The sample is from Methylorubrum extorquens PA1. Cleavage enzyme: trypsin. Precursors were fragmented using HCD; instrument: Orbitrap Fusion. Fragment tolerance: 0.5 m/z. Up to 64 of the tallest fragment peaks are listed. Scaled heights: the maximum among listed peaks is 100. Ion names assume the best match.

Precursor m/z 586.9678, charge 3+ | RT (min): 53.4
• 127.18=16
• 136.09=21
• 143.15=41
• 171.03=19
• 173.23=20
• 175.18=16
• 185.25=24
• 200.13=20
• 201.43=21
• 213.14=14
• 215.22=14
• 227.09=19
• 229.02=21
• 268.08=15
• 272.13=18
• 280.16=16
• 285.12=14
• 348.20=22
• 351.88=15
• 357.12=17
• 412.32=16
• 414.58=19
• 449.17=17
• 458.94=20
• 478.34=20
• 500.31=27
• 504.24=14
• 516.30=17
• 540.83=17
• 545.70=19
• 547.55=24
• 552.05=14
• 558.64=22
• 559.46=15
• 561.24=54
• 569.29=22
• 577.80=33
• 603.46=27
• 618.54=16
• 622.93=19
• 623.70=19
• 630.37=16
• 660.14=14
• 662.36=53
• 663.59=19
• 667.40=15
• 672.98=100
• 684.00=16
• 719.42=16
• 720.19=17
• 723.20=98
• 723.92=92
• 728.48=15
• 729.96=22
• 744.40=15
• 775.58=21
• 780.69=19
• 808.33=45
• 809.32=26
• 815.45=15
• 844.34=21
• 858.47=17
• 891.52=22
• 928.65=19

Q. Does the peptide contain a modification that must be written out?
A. The answer is no.

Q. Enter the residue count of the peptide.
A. Residues: 18.

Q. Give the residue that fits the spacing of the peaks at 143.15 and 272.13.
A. The residue matching the gap of 128.98 is glutamate (E), residue mass 129.04.

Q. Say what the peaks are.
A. 561.24: y5 | 662.36: y6 | 143.15: b2 | 775.58: y7 | 272.13: b3 | 175.18: y1 | 744.40: y15(2+) | 504.24: y4

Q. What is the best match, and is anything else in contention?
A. AAEPVSATGEALTGESLR (99%)

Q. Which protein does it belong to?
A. Peptide deformylase-like (def, A0A2N9AL92), residues 17 to 34 (shared; other genes: 1).

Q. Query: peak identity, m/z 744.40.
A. The ion y15(2+) gives the peak at m/z 744.40; it corresponds to the last 15 residues (PVSATGEALTGESLR), charge 2+.

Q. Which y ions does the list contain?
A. y1, y4, y5, y6, y7 and y15.